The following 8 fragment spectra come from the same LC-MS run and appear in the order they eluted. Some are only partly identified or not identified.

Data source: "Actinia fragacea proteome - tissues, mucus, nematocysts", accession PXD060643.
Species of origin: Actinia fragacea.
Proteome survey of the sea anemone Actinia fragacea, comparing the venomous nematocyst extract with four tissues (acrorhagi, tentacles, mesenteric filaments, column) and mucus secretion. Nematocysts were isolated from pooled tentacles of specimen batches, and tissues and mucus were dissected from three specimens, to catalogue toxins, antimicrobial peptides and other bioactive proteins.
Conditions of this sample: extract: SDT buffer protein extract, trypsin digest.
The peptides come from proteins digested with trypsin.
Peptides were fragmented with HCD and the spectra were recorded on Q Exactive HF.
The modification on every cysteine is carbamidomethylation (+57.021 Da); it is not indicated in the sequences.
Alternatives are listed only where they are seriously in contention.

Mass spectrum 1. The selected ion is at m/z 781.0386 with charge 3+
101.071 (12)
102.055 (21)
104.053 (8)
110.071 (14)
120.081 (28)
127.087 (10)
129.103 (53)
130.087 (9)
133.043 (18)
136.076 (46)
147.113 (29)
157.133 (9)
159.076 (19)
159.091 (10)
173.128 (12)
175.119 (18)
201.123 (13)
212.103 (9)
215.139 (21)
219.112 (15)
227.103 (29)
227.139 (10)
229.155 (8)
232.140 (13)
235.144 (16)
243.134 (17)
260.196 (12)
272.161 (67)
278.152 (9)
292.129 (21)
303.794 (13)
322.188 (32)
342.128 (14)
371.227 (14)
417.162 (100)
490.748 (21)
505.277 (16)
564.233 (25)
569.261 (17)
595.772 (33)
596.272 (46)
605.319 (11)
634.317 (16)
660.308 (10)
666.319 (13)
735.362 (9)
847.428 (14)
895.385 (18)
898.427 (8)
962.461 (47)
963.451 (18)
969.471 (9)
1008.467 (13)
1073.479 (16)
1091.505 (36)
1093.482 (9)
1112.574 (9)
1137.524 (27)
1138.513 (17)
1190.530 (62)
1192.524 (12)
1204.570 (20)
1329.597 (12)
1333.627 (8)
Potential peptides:
#1 KKFESDCIELEN[Deamidated]NVENLMK	probable
Calculated mass: 2340.0977 Da; Precursor error: -1.6 ppm; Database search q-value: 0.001
Explained peaks: [(129.103, "b(2)²⁺"), (962.461, "y(8)"), (1091.505, "y(9)"), (147.113, "y(1)"), (120.081, "F immonium"), (1137.524, "b(9)"), (102.055, "E immonium"), (1204.570, "y(10)"), (895.385, "b(7)"), (133.043, "C(cam) immonium"), (569.261, "b(9)²⁺"), (505.277, "y(4)"), (634.317, "y(5)"), (1073.479, "y(9)-H2O"), (847.428, "y(7)"), (1008.467, "b(8)"), (130.087, "y(1)-NH3"), (735.362, "b(6)"), (278.152, "y(2)"), (104.053, "M immonium"), (1333.627, "y(11)")]

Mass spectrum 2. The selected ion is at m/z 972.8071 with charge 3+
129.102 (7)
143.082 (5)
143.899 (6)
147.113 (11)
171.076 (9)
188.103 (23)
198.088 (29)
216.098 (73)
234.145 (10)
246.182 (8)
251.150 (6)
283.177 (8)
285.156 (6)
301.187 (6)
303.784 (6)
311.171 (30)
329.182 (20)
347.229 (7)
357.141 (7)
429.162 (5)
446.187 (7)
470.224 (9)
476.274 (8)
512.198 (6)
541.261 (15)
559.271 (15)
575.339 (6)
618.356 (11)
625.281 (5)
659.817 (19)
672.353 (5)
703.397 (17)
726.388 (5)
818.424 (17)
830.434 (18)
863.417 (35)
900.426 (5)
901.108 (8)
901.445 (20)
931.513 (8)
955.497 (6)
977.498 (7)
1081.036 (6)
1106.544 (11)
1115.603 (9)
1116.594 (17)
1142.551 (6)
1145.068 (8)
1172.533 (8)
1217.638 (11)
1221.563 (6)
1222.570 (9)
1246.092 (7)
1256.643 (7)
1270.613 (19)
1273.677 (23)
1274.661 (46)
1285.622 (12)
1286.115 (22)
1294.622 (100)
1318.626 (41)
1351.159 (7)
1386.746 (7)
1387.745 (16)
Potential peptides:
#1 NTLPSDETIKQELQ[Deamidated]PDEFPDRSEVK	possible
#2 NTLPSDETIKQ[Deamidated]ELQPDEFPDRSEVK	possible
Same sequence; the site is what is uncertain.
Explained peaks, assuming the first: [(1294.622, "y(22)²⁺"), (216.098, "b(2)"), (1318.626, "y(11)"), (863.417, "y(22)³⁺"), (311.171, "b(3)-H2O"), (198.088, "b(2)-H2O"), (188.103, "a(2)"), (1286.115, "y(22)-NH3²⁺"), (329.182, "b(3)"), (901.445, "y(23)³⁺ isotope"), (659.817, "y(11)²⁺"), (830.434, "y(7)"), (1285.622, "y(22)-H2O²⁺"), (147.113, "y(1)"), (618.356, "y(5)"), (1106.544, "y(9)"), (1222.570, "y(10) isotope"), (246.182, "y(2)"), (1145.068, "y(19)²⁺"), (901.108, "y(23)³⁺"), (129.102, "y(1)-H2O"), (1246.092, "y(21)²⁺"), (1351.159, "y(23)²⁺"), (977.498, "y(8)"), (1221.563, "y(10)"), (301.187, "a(3)"), (429.162, "int. PSDE"), (900.426, "y(15)-H2O²⁺")]

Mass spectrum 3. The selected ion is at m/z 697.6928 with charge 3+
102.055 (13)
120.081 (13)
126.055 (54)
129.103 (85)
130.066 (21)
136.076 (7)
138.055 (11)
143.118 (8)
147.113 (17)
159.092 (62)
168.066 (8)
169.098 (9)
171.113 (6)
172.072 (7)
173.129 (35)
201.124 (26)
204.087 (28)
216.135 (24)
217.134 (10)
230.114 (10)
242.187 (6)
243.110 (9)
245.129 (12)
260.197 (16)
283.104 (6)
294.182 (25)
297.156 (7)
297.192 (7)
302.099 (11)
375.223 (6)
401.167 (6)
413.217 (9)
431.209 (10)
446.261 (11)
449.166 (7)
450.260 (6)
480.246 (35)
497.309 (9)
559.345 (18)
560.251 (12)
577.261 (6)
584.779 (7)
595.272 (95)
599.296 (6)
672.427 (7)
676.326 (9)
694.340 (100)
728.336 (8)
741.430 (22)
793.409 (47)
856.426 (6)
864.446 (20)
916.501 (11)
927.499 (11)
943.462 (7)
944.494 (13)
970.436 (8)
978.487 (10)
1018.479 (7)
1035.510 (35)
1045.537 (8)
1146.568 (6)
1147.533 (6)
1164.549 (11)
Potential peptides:
#1 ISKPAPFWEGNAVVN[Deamidated]GEFK	confident
Calculated mass: 2090.0473 Da; Precursor error: +4.4 ppm; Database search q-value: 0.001
Explained peaks: [(694.340, "y(6)"), (595.272, "y(5)"), (129.103, "y(1)-H2O"), (159.092, "W immonium"), (793.409, "y(7)"), (480.246, "y(4)"), (173.129, "a(2)"), (1035.510, "y(10)"), (201.124, "b(2)"), (294.182, "y(2)"), (216.135, "int. SK"), (741.430, "b(7)"), (864.446, "y(8)"), (147.113, "y(1)"), (120.081, "F immonium"), (102.055, "E immonium"), (245.129, "int. PF"), (560.251, "int. PFWE"), (302.099, "int. N[Deamidated]GE"), (1164.549, "y(11)"), (217.134, "int. PF-CO"), (978.487, "y(9)"), (431.209, "int. PFW"), (676.326, "y(6)-H2O"), (169.098, "int. PA"), (497.309, "b(5)"), (243.110, "int. GNA"), (413.217, "int. PAPF"), (728.336, "int. PAPFWE"), (143.118, "int. AV-CO"), (297.192, "int. KPA"), (172.072, "int. GN"), (449.166, "int. N[Deamidated]GEF"), (1018.479, "y(10)-NH3"), (577.261, "y(5)-H2O"), (401.167, "int. VN[Deamidated]GE"), (599.296, "int. PAPFW"), (1147.533, "y(11)-NH3"), (171.113, "int. AV")]

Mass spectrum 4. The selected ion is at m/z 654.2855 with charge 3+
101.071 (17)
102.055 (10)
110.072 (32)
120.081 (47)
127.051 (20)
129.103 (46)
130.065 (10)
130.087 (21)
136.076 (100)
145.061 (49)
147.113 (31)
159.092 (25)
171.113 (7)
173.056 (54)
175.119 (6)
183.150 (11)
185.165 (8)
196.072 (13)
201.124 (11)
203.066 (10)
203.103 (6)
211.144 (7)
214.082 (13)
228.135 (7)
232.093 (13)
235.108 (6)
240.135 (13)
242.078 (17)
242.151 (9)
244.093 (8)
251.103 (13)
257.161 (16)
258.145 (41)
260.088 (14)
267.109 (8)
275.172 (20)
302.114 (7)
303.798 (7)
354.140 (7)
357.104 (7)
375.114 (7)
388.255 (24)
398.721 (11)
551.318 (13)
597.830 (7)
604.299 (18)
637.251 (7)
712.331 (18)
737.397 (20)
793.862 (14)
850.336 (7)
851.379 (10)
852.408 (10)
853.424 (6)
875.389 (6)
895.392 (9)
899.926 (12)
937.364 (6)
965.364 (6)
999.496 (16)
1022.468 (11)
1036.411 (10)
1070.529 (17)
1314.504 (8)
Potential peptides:
#1 DGSDYSEHAFDWYLQK	confident
Calculated mass: 1959.8275 Da; Precursor error: +3.6 ppm; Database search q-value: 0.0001
Explained peaks: [(136.076, "Y immonium"), (173.056, "b(2)"), (145.061, "a(2)"), (120.081, "F immonium"), (129.103, "y(1)-H2O"), (258.145, "y(2)-NH3"), (110.072, "H immonium"), (147.113, "y(1)"), (159.092, "W immonium"), (388.255, "y(3)"), (130.087, "y(1)-NH3"), (275.172, "y(2)"), (737.397, "y(5)"), (604.299, "y(9)²⁺"), (712.331, "y(11)²⁺"), (1070.529, "y(8)"), (101.071, "Q immonium"), (242.078, "b(3)-H2O"), (257.161, "y(2)-H2O"), (999.496, "y(7)"), (793.862, "y(12)²⁺"), (260.088, "b(3)"), (232.093, "a(3)"), (551.318, "y(4)"), (251.103, "int. YS"), (851.379, "y(13)²⁺"), (102.055, "E immonium"), (203.066, "int. SD"), (242.151, "int. LQ"), (267.109, "int. EH"), (357.104, "b(4)-H2O"), (375.114, "b(4)"), (354.140, "int. SEH"), (302.114, "int. DW")]

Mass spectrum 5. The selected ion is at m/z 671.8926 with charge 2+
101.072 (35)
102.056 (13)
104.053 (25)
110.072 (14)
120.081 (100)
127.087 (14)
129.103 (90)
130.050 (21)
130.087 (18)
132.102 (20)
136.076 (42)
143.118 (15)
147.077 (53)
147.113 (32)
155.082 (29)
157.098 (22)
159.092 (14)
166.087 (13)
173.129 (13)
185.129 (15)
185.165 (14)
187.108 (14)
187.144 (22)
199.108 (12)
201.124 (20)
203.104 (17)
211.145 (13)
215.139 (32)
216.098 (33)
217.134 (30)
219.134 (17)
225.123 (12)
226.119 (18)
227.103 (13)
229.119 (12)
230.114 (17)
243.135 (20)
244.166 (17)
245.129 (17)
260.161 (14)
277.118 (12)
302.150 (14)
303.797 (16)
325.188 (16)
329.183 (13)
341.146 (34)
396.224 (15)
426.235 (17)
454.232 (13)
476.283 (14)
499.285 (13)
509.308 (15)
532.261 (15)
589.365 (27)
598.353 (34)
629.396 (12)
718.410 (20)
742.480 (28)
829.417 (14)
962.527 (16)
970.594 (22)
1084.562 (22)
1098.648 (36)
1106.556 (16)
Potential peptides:
#1 FPGADIILQQIK	confident
Calculated mass: 1341.7656 Da; Precursor error: +3.7 ppm; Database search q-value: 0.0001
Explained peaks: [(120.081, "F immonium"), (129.103, "y(1)-H2O"), (1098.648, "y(10)"), (101.072, "Q immonium"), (598.353, "y(11)²⁺"), (341.146, "int. PGAD"), (147.113, "y(1)"), (217.134, "a(2)"), (742.480, "y(6)"), (970.594, "y(8)"), (130.087, "y(1)-NH3"), (226.119, "int. PGA"), (245.129, "b(2)"), (302.150, "b(3)"), (454.232, "int. PGADI"), (499.285, "y(4)-NH3"), (629.396, "y(5)")]

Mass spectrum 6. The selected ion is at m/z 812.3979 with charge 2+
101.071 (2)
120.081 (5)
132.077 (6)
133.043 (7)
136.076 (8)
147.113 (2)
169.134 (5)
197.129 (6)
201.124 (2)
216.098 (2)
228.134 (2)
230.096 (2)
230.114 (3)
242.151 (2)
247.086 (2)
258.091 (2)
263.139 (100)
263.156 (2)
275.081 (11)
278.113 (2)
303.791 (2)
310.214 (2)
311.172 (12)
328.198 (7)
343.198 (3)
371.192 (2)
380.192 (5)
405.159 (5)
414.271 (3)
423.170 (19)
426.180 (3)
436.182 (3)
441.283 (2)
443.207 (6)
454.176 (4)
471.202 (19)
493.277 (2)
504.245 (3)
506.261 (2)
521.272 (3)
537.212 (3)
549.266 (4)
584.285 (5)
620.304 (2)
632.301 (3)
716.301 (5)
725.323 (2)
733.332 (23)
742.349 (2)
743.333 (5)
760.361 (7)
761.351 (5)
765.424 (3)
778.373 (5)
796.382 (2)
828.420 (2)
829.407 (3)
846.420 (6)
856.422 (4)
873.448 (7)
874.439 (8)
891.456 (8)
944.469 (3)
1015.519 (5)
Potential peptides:
#1 LGTNYTQLPVNCPF	probable
Calculated mass: 1622.7763 Da; Precursor error: +3.1 ppm; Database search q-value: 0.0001
Explained peaks: [(263.139, "y(2)"), (733.332, "y(6)"), (471.202, "int. PVNC"), (423.170, "y(3)"), (311.172, "int. PVN"), (275.081, "int. NC"), (136.076, "Y immonium"), (891.456, "b(8)"), (873.448, "b(8)-H2O"), (760.361, "b(7)-H2O"), (133.043, "C(cam) immonium"), (846.420, "y(7)"), (197.129, "int. PV"), (778.373, "b(7)"), (761.351, "b(7)-NH3"), (716.301, "y(6)-NH3"), (169.134, "int. PV-CO"), (120.081, "F immonium"), (405.159, "y(3)-H2O"), (549.266, "b(5)"), (436.182, "int. GTNY"), (521.272, "a(5)"), (230.114, "int. TQ"), (343.198, "int. TQL"), (537.212, "y(4)"), (632.301, "b(6)-H2O"), (278.113, "int. NY"), (242.151, "int. QL"), (506.261, "int. YTQL"), (258.091, "int. CP"), (310.214, "int. LPV"), (101.071, "Q immonium"), (216.098, "int. TN"), (230.096, "int. CP-CO"), (247.086, "int. NC-CO")]

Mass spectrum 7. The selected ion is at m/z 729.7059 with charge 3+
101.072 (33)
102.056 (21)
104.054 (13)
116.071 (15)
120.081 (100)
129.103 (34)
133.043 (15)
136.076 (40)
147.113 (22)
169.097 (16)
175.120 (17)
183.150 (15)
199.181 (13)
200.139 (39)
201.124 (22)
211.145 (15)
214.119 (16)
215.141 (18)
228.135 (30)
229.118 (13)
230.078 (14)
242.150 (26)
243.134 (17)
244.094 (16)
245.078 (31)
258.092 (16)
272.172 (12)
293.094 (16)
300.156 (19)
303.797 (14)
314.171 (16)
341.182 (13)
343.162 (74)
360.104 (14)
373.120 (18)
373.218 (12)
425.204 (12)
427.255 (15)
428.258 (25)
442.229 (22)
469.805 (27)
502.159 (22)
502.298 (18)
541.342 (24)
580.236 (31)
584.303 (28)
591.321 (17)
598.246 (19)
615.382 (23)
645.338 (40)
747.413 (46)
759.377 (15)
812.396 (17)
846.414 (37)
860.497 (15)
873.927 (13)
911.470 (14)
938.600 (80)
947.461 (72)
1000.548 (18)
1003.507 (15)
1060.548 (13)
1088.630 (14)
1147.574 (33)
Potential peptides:
#1 QILDNPMVQSITSNPELMR selected as M+1	confident
Calculated mass: 2185.0871 Da; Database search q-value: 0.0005
Explained peaks: [(343.162, "int. LDN"), (947.461, "y(8)"), (645.338, "y(5)"), (846.414, "y(7)"), (101.072, "a(1)"), (1147.574, "y(10)"), (584.303, "b(5)"), (242.150, "b(2)"), (102.056, "E immonium"), (812.396, "b(7)"), (175.120, "y(1)"), (314.171, "y(5)-H2O²⁺"), (759.377, "y(6)"), (911.470, "b(8)"), (104.054, "M immonium"), (1060.548, "y(9)")]

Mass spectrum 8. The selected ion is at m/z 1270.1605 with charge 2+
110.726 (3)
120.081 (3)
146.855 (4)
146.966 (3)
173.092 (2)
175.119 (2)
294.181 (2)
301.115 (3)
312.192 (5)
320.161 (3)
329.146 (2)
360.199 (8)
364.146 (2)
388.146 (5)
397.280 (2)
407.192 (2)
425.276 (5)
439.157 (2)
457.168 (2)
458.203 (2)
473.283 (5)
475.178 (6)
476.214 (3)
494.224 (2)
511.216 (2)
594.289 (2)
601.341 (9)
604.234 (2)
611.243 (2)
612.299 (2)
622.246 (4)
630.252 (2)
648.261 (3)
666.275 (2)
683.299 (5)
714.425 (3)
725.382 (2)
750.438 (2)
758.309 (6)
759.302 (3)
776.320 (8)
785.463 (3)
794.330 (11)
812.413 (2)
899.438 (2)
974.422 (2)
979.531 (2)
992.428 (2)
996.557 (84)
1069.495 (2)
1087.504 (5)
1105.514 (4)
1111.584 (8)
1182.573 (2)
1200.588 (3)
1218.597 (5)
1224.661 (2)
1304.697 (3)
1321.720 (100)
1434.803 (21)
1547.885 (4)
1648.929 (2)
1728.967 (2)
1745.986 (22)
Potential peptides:
#1 TAFSSN[Deamidated]GQPTIIPLDPNAIQLGQR	confident
Calculated mass: 2538.3078 Da; Precursor error: -0.5 ppm
Explained peaks: [(1321.720, "y(12)"), (996.557, "y(9)"), (1745.986, "y(16)"), (1434.803, "y(13)"), (794.330, "b(8)"), (601.341, "y(5)"), (776.320, "b(8)-H2O"), (1111.584, "y(10)"), (360.199, "y(3)"), (1087.504, "b(11)-H2O"), (473.283, "y(4)"), (425.276, "int. PTII"), (388.146, "int. SN[Deamidated]GQ"), (312.192, "int. PTI"), (1218.597, "b(12)"), (1105.514, "b(11)"), (1547.885, "y(14)"), (1200.588, "b(12)-H2O"), (320.161, "b(3)"), (714.425, "y(6)"), (120.081, "F immonium"), (1304.697, "y(12)-NH3"), (648.261, "b(7)-H2O"), (476.214, "b(5)-H2O"), (301.115, "int. N[Deamidated]GQ"), (785.463, "y(7)"), (294.181, "int. PTI-H2O"), (175.119, "y(1)"), (173.092, "b(2)"), (974.422, "b(10)-H2O"), (407.192, "b(4)"), (979.531, "y(9)-NH3"), (666.275, "b(7)"), (1224.661, "y(11)"), (992.428, "b(10)"), (1648.929, "y(15)"), (1728.967, "y(16)-NH3"), (494.224, "b(5)")]